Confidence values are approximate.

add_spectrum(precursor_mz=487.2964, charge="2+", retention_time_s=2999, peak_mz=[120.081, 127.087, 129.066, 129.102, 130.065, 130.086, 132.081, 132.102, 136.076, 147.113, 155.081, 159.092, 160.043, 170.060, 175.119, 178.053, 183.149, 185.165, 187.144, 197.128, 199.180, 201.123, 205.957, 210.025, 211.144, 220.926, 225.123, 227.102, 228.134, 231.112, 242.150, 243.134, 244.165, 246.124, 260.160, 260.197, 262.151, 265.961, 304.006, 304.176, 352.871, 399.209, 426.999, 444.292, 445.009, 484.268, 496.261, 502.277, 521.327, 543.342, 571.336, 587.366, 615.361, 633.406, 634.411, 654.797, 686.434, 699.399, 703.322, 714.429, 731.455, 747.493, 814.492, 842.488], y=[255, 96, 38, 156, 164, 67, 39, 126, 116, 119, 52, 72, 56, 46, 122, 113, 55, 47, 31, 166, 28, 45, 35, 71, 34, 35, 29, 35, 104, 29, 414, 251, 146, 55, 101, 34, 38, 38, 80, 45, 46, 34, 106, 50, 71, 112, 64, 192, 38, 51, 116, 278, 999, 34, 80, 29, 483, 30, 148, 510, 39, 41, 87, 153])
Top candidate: RFPTLVQL (prob. 98%)
Modified residues: none
Calculated mass: 972.5757 Da
Precursor error: +2.7 ppm
Protein match: KH domain-containing protein 3 (KHDC3L, Q587J8)
Position in protein: 6-13
Peptide ends: one end was not made by the enzyme
Marked peaks: y1 (132.102) | y2 (260.160) | b2 (304.176) | b4 (502.277) | b5 (615.361) | b6 (714.429) | b7 (842.488) | y2-H2O (242.150) | y2-NH3 (243.134) | b4-H2O (484.268) | a5 (587.366) | a6 (686.434) | a7 (814.492) | imm F (120.081)

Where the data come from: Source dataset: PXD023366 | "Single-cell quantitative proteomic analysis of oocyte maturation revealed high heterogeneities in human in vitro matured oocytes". The origin of the sample is Homo sapiens. Sample details: material: oocyte (single cell); time: metaphase II; treatment: in vivo maturation. Protease used: trypsin. Spectra were acquired by HCD fragmentation; the instrument was Q Exactive HF.